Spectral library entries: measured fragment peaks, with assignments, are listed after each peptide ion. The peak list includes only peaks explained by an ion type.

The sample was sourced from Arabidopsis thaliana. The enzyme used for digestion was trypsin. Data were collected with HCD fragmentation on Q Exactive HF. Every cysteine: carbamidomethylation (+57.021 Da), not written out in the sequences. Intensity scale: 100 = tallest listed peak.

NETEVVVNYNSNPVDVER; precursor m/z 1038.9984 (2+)
-----
(231.099,13) (ET internal)
(244.092,51) (b2)
(304.160,13) (y2)
(327.127,15) (b3-H2O)
(330.165,12) (TEV internal)
(345.141,15) (b3)
(403.230,41) (y3)
(429.237,11) (TEVV internal)
(456.172,51) (b4-H2O)
(474.184,56) (b4)
(518.255,14) (y4)
(573.250,85) (b5)
(654.307,24) (b6-H2O)
(672.318,48) (b6)
(714.376,49) (y6)
(915.457,15) (y8)
(1029.495,47) (y9)
(1192.556,43) (y10)
(1306.602,100) (y11)
(1405.664,91) (y12)
(1504.729,53) (y13)
-----
Match confidence: 99%

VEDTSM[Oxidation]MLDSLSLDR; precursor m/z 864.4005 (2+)
-----
(102.056,20) (immonium E)
(175.119,100) (y1)
(201.124,51) (a2)
(229.118,75) (b2)
(290.146,23) (y2)
(344.144,19) (b3)
(490.262,52) (y4)
(690.382,38) (y6)
(805.410,71) (y7)
(918.489,57) (y8)
(1049.528,49) (y9)
(1196.562,16) (y10)
-----
Match confidence: 90%

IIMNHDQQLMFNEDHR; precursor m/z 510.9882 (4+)
-----
(104.053,30) (immonium M)
(110.072,24) (immonium H)
(120.081,62) (immonium F)
(175.119,27) (y1)
(199.181,100) (a2)
(217.137,55) (IM-CO internal)
(227.176,28) (b2)
(245.132,11) (IM internal)
(253.093,14) (HD internal)
(312.178,96) (y2)
(409.182,15) (y6++)
(427.203,7) (y3)
(490.735,5) (b8++)
(531.241,5) (y8++)
(556.245,18) (y4)
(670.289,41) (y5)
(817.360,68) (y6)
(948.401,42) (y7)
(980.456,14) (b8)
-----
Match confidence: 99%

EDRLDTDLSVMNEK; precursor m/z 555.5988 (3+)
-----
(102.055,17) (a1)
(112.087,18) (immonium R-NH3)
(129.102,38) (y1-H2O)
(130.086,10) (y1-NH3)
(147.113,34) (y1)
(159.113,20) (SV-CO internal)
(173.128,8) (LS-CO internal)
(187.108,6) (SV internal)
(201.123,32) (LS internal)
(217.082,8) (a2)
(229.118,16) (LD internal)
(249.123,30) (b4-NH3++)
(276.155,9) (y2)
(373.171,7) (y3-NH3)
(383.169,6) (b3-H2O)
(390.196,19) (y3)
(496.249,7) (b4-H2O)
(521.238,63) (y4)
(611.276,18) (b5-H2O)
(620.307,33) (y5)
(629.289,19) (b5)
(707.340,85) (y6)
(730.345,6) (b6)
(827.358,10) (b7-H2O)
(845.365,100) (b7)
(958.453,9) (b8)
(1027.461,8) (b9-H2O)
(1045.484,7) (b9)
-----
Match confidence: 99%